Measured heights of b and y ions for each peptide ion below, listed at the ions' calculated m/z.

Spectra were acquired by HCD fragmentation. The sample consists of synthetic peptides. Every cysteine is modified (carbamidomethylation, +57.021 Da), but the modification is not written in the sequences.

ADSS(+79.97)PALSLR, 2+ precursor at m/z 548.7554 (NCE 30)
-----
1025.466  2.0 <y9>
910.439  10.0 <y8>
823.407  8.0 <y7>
656.409  100.0 <y6>
609.192  2.0 <b6>
559.356  25.0 <y5>
488.319  32.0 <y4>
441.102  3.0 <b4>
375.235  42.0 <y3>
328.708  19.0 <y6^2>
288.203  8.0 <y2>
274.103  6.0 <b3>
187.071  38.0 <b2>
175.119  12.0 <y1>
-----

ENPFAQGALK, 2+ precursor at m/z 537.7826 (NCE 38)
-----
831.472  57.0 <y8>
734.420  66.0 <y7>
587.351  100.0 <y6>
516.314  27.0 <y5>
473.261  1.0 <y9^2>
416.240  56.0 <y8^2>
388.255  47.0 <y4>
341.146  1.0 <b3>
331.234  9.0 <y3>
260.197  25.0 <y2>
244.093  29.0 <b2>
147.113  36.0 <y1>
-----

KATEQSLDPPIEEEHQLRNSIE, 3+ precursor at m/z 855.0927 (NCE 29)
-----
1383.650  1.5 <y11>
1254.607  3.1 <y10>
1125.565  4.6 <y9>
1067.537  1.5 <b10>
1003.495  3.1 <y17^2>
996.522  9.2 <y8>
973.479  1.5 <b17^2>
970.484  3.1 <b9>
916.937  1.5 <b16^2>
903.437  4.6 <y15^2>
873.431  40.0 <b8>
859.463  9.2 <y7>
852.907  1.5 <b15^2>
845.923  100.0 <y14^2>
797.397  9.2 <y13^2>
758.404  6.2 <b7>
731.405  7.7 <y6>
692.329  3.1 <y11^2>
645.320  3.1 <b6>
618.321  6.2 <y5>
558.288  3.1 <b5>
534.272  3.1 <b10^2>
498.765  4.6 <y8^2>
485.746  4.6 <b9^2>
430.230  1.5 <b4>
301.187  1.5 <b3>
200.139  3.1 <b2>
148.060  3.1 <y1>
-----

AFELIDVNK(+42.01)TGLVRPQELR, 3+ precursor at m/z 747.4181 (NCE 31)
-----
1011.571  27.0 <y17^2>
947.049  32.0 <y16^2>
890.507  67.0 <y15^2>
833.965  100.0 <y14^2>
776.452  33.0 <y13^2>
726.918  23.0 <y12^2>
669.896  4.0 <y11^2>
642.357  5.0 <y5>
584.844  6.0 <y10^2>
534.320  3.0 <y9^2>
461.239  8.0 <b4>
348.155  22.0 <b3>
288.203  4.0 <y2>
219.113  21.0 <b2>
175.119  5.0 <y1>
-----

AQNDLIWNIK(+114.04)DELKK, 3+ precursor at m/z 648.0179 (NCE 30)
-----
1400.790  8.0 <y10>
1287.706  39.0 <y9>
1101.626  27.0 <y8>
987.583  12.0 <y7>
936.005  2.0 <y14^2>
874.499  28.0 <y6>
871.975  100.0 <y13^2>
814.954  24.0 <y12^2>
757.440  26.0 <y11^2>
700.898  42.0 <y10^2>
655.341  3.0 <b6>
644.356  57.0 <y9^2>
632.361  13.0 <y5>
551.317  11.0 <y8^2>
542.257  3.0 <b5>
517.334  8.0 <y4>
494.295  7.0 <y7^2>
437.753  4.0 <y6^2>
429.173  7.0 <b4>
388.292  6.0 <y3>
314.146  4.0 <b3>
275.208  9.0 <y2>
200.103  58.0 <b2>
147.113  11.0 <y1>
-----

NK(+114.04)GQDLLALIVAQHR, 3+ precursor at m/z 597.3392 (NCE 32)
-----
1248.742  2.0 <y11>
1180.668  2.0 <b10>
1133.715  2.0 <y10>
1067.584  21.0 <b9>
1020.631  9.0 <y9>
954.500  38.0 <b8>
907.547  38.0 <y8>
883.463  12.0 <b7>
838.484  4.0 <y14^2>
836.510  37.0 <y7>
770.379  29.0 <b6>
723.426  67.0 <y6>
717.415  18.0 <y13^2>
688.904  2.0 <y12^2>
657.295  11.0 <b5>
610.342  100.0 <y5>
534.296  5.0 <b9^2>
511.274  55.0 <y4>
477.754  15.0 <b8^2>
454.277  4.0 <y8^2>
442.235  10.0 <b7^2>
440.236  16.0 <y3>
418.759  8.0 <y7^2>
385.693  5.0 <b6^2>
362.217  12.0 <y6^2>
357.188  14.0 <b2>
312.178  7.0 <y2>
305.675  9.0 <y5^2>
256.140  2.0 <y4^2>
175.119  10.0 <y1>
-----

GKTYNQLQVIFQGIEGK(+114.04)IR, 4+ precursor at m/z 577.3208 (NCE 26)
-----
1274.722  7.0 <y10>
1161.637  24.0 <y9>
1145.631  3.0 <b10>
1032.547  18.0 <b9>
1014.569  20.0 <y8>
933.479  29.0 <b8>
886.510  73.0 <y7>
829.489  11.0 <y6>
807.970  12.0 <y13^2>
805.420  31.0 <b7>
751.428  83.0 <y12^2>
739.394  12.0 <b13^2>
716.405  94.0 <y5>
711.388  7.0 <b18^3>
692.336  74.0 <b6>
687.399  95.0 <y11^2>
637.864  78.0 <y10^2>
587.362  54.0 <y4>
581.322  100.0 <y9^2>
573.319  9.0 <b10^2>
564.278  11.0 <b5>
538.982  4.0 <y13^3>
530.341  5.0 <y3>
516.777  18.0 <b9^2>
507.788  26.0 <y8^2>
501.288  4.0 <y12^3>
467.243  25.0 <b8^2>
450.235  9.0 <b4>
443.759  4.0 <y7^2>
425.579  11.0 <y10^3>
403.214  26.0 <b7^2>
358.706  6.0 <y5^2>
346.672  33.0 <b6^2>
294.185  5.0 <y4^2>
288.203  9.0 <y2>
287.171  3.0 <b3>
282.642  3.0 <b5^2>
186.124  20.0 <b2>
175.119  11.0 <y1>
-----

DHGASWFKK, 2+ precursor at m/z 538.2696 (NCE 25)
-----
929.426  18.0 <b8>
823.446  83.0 <y7>
801.331  20.0 <b7>
766.425  8.0 <y6>
695.388  9.0 <y5>
654.263  5.0 <b6>
608.355  2.0 <y4>
480.756  100.0 <y8^2>
468.184  3.0 <b5>
422.276  4.0 <y3>
381.152  8.0 <b4>
310.115  8.0 <b3>
275.208  9.0 <y2>
253.093  75.0 <b2>
147.113  22.0 <y1>
-----

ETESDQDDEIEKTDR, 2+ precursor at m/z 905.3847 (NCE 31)
-----
1450.629  40.0 <y12>
1363.597  41.0 <y11>
1248.570  52.0 <y10>
1120.512  100.0 <y9>
1005.485  94.0 <y8>
890.458  59.0 <y7>
840.863  44.0 <y14^2>
790.340  69.0 <y13^2>
761.415  58.0 <y6>
725.818  67.0 <y12^2>
682.302  24.0 <y11^2>
648.331  85.0 <y5>
624.789  37.0 <y10^2>
562.199  12.0 <b5>
519.289  78.0 <y4>
503.246  7.0 <y8^2>
391.194  78.0 <y3>
290.146  27.0 <y2>
231.098  32.0 <b2>
175.119  61.0 <y1>
-----

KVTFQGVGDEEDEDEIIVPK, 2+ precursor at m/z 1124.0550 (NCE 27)
-----
1918.892  3.0 <y17>
1904.876  13.0 <b17>
1791.792  13.0 <b16>
1678.708  8.0 <b15>
1643.765  12.0 <y15>
1586.743  5.0 <y14>
1549.665  6.0 <b14>
1487.675  20.0 <y13>
1434.638  4.0 <b13>
1430.653  5.0 <y12>
1315.626  6.0 <y11>
1305.596  8.0 <b12>
1190.569  5.0 <b11>
1186.584  5.0 <y10>
1061.526  3.0 <b10>
1057.541  3.0 <y9>
1010.473  5.0 <y18^2>
1002.476  12.0 <b18^2>
952.942  18.0 <b17^2>
942.514  5.0 <y8>
932.484  11.0 <b9>
896.400  31.0 <b16^2>
839.858  57.0 <b15^2>
817.457  4.0 <b8>
775.336  8.0 <b14^2>
760.435  23.0 <b7>
698.445  6.0 <y6>
661.367  4.0 <b6>
604.345  10.0 <b5>
569.402  5.0 <y5>
476.287  7.0 <b4>
456.318  10.0 <y4>
343.234  22.0 <y3>
329.218  6.0 <b3>
244.166  100.0 <y2>
147.113  3.0 <y1>
-----

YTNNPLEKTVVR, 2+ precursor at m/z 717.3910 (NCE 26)
-----
941.578  100.0 <y8>
635.859  33.3 <y11^2>
602.398  33.3 <y5>
585.336  50.0 <y10^2>
528.314  16.7 <y9^2>
493.204  16.7 <b4>
175.119  16.7 <y1>
-----

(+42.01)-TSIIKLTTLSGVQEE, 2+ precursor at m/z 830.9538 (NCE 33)
-----
1204.642  7.0 <y11>
1157.678  8.0 <b11>
900.540  9.0 <b8>
799.492  15.0 <b7>
698.445  25.0 <b6>
648.284  14.0 <y6>
585.361  8.0 <b5>
457.266  57.0 <b4>
405.162  40.0 <y3>
344.182  100.0 <b3>
277.103  15.0 <y2>
148.060  53.0 <y1>
-----